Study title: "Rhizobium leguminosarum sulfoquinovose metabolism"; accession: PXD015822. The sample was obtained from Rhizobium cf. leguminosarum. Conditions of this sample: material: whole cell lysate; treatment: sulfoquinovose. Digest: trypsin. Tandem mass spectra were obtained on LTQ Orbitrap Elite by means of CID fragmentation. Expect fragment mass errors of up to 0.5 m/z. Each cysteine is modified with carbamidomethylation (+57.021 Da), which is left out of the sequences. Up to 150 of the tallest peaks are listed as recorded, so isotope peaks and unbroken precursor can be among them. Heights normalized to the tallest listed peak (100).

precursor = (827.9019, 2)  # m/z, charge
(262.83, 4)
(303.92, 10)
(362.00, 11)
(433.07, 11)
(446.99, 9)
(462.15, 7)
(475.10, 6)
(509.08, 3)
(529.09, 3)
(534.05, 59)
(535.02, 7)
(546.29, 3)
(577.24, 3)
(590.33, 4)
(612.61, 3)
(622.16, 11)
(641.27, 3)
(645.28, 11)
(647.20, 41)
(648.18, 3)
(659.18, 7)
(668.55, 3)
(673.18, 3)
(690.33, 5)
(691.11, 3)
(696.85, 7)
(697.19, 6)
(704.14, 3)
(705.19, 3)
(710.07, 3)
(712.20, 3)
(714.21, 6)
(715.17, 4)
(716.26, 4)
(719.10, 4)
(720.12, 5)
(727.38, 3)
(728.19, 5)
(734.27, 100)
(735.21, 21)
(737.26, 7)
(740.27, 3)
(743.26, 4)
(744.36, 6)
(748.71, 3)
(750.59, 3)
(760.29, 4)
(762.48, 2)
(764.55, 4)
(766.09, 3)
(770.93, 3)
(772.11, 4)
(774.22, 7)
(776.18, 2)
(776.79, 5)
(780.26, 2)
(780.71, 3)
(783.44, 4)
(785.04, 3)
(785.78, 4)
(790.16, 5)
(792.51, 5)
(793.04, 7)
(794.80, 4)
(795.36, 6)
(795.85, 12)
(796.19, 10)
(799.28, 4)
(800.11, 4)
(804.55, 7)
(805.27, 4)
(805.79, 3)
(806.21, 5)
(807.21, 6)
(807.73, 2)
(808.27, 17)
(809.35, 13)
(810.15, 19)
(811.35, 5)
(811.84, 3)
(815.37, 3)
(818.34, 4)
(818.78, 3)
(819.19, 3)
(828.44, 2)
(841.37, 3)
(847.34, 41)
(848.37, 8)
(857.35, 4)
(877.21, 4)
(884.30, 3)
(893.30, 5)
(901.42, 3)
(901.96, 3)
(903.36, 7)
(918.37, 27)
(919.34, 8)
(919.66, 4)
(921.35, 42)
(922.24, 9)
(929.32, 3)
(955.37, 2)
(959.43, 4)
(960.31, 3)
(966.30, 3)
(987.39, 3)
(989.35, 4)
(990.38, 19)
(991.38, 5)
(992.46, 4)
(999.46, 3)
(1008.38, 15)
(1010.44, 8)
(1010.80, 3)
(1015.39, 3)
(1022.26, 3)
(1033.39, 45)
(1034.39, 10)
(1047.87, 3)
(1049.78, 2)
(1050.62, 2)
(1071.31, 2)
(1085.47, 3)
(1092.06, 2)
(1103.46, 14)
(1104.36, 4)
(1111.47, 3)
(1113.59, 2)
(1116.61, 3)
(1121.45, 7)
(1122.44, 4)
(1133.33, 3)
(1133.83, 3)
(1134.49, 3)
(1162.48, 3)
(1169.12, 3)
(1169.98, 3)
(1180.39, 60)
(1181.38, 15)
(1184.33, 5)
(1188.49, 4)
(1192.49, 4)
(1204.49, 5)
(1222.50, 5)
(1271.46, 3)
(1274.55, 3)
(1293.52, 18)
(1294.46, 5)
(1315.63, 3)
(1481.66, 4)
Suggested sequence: FDVIM[Oxidation]DALSITEER
Estimated confidence: very high, 99%
Modifications: oxidation on M5
Elemental formula: C71H115N17O26S
Precursor mass error: -1.7 ppm
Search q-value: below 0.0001
Residues the ladder does not order: F1-V3, E13-R14
Explained peaks:
mz,ion
303.92,y2
433.07,y3
534.05,y4
647.20,y5
734.27,y6
847.34,y7
918.37,y8
1033.39,y9
1180.39,y10
1293.52,y11
362.00,b3
475.10,b4
622.16,b5
737.26,b6
808.27,b7
921.35,b8
1008.38,b9
1121.45,b10
1222.50,b11
1015.39,y9-H2O
719.10,b6-H2O
903.36,b8-H2O
990.38,b9-H2O
1103.46,b10-H2O
1204.49,b11-H2O
535.02,y4 13C
648.18,y5 13C
735.21,y6 13C
848.37,y7 13C
919.34,y8 13C
922.24,b8 13C
991.38,b9-H2O 13C
1034.39,y9 13C
1104.36,b10-H2O 13C
1122.44,b10 13C
1181.38,y10 13C
1294.46,y11 13C